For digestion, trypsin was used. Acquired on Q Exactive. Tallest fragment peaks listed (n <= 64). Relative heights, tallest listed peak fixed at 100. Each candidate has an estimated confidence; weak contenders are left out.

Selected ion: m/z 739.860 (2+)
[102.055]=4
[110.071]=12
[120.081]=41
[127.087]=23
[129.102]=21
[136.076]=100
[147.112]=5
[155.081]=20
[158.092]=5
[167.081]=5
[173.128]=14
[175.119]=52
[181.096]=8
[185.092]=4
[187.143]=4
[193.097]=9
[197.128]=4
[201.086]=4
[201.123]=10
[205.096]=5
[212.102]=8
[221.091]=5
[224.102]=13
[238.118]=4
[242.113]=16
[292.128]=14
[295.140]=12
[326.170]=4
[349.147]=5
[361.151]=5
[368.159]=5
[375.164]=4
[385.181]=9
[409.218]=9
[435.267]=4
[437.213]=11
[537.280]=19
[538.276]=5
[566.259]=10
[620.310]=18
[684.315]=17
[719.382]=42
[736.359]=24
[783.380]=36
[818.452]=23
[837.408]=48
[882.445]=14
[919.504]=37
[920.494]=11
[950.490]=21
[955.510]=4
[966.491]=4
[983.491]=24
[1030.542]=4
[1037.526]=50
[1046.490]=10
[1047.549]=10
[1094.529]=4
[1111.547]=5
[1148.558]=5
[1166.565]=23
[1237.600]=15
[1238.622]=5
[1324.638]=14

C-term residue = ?
Residue: arginine (R).

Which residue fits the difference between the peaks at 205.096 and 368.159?
The peaks are 163.063 apart, matching tyrosine (Y) with residue mass 163.063.

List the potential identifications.
FGYQTVVM[Oxidation]GASFR
P(correct): 0.99
Close rivals: none

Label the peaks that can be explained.
imm. F 120.081; imm. Y 136.076; y1-NH3+ 158.092; y1+ 175.119; b2+ 205.096; internal-GYQ 349.147; b3+ 368.159; y3+ 409.218; y5+ 537.280; y6-CH4SO+ 620.310; y6+ 684.315; y7-CH4SO+ 719.382; y7+ 783.380; y8-CH4SO+ 818.452; y8+ 882.445; y9+ 983.491; y10-CH4SO+ 1047.549; y10-NH3+ 1094.529; y10+ 1111.547

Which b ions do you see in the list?
b2 and b3.

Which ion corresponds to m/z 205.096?
The peak at m/z 205.096 is b2+: the first 2 residues (FG), charge 1+.

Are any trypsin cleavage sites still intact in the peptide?
No site was missed.

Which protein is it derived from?
Transaldolase (DPMN_053772, A0A9D4HP54), residues 226 to 238.